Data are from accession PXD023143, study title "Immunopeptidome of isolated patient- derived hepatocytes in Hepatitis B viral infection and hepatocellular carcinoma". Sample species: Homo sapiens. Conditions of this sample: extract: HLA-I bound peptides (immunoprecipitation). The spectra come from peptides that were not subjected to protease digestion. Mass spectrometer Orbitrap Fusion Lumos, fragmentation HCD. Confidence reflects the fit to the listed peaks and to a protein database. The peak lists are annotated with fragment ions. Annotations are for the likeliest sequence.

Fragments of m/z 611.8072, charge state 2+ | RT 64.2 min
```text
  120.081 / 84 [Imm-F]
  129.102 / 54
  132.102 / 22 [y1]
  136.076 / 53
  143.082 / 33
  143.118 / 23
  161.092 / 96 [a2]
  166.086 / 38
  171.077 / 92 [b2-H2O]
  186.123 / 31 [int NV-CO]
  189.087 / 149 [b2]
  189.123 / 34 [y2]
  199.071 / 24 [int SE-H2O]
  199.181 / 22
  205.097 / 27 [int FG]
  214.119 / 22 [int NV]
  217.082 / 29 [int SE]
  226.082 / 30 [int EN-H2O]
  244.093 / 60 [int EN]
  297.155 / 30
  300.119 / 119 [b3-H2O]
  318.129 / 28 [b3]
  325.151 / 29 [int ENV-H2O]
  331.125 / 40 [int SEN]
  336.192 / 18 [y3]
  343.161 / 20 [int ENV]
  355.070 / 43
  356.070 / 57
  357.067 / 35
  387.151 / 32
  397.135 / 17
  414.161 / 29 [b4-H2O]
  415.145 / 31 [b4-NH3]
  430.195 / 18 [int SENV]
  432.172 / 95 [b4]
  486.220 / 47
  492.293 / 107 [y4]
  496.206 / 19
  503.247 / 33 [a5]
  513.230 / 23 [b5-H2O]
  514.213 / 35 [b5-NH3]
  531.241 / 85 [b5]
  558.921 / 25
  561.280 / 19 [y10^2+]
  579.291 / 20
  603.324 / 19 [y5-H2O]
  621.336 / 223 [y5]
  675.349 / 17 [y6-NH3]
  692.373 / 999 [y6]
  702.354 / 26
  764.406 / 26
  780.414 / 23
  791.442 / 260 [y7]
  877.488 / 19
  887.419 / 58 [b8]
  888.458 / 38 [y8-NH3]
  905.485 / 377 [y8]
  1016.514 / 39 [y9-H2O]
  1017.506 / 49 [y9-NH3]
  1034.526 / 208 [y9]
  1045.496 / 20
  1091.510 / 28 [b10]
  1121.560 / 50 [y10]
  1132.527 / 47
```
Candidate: TSENVAERFGI [0.99]
Modifications: none
Theoretical neutral mass: 1221.5990 Da
Precursor error: +0.7 ppm
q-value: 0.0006
Protein's organism: Homo sapiens
Stretches of unproven order: none